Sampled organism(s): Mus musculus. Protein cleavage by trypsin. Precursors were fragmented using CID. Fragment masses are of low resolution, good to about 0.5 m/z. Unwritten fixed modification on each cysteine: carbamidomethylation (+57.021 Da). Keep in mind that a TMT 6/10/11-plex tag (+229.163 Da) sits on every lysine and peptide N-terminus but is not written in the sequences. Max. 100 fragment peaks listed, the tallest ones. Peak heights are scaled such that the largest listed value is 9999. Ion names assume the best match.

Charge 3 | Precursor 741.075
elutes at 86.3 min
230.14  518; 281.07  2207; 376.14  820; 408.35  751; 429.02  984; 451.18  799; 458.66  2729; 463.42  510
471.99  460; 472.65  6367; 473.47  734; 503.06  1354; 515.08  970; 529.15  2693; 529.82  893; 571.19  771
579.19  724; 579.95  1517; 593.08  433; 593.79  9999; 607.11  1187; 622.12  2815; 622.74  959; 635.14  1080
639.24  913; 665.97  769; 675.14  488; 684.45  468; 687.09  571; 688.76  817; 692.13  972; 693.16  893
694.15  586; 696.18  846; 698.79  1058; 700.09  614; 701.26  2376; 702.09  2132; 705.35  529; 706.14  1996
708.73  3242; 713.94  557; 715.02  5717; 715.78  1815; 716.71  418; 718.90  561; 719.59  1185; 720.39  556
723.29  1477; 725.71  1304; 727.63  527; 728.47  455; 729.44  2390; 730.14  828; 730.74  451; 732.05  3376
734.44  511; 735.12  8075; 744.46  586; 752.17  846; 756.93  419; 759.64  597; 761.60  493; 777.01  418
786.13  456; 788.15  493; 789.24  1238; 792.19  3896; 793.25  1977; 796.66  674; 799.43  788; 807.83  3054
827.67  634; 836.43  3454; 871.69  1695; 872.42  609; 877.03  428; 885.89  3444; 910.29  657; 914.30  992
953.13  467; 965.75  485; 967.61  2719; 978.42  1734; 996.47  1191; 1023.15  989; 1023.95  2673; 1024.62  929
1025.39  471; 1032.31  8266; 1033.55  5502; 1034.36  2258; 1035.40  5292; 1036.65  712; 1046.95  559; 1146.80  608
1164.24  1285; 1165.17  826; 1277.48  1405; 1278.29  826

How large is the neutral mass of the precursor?
The value is 2220.203 Da, the product of (m/z − 1.00728) and 3.

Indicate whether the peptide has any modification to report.
No, there is none to report.

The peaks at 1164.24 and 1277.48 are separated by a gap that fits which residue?
Gap of 113.24 observed, consistent with residue mass 113.08 for leucine or isoleucine (L/I).

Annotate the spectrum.
- y3, 451.18
- b4(2+), 472.65
- b5(2+), 529.15
- b6(2+), 593.79
- y5, 607.11
- b7(2+), 622.12
- y11(2+), 639.24
- b2, 701.26
- b8(2+), 715.02
- y7, 792.19
- y7 M+1, 793.25
- b10(2+), 807.83
- b11(2+), 836.43
- b12(2+), 885.89
- b13(2+), 967.61
- y8, 978.42
- b14(2+), 1023.95
- y9, 1035.40
- y10, 1164.24
- y10 M+1, 1165.17
- y11, 1277.48
- y11 M+1, 1278.29

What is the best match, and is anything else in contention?
NKNELEGWGQGVYIR
Confidence: 0.99

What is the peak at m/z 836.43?
m/z 836.43 is due to b11(2+), that is, the first 11 residues (NKNELEGWGQG), charge 2+.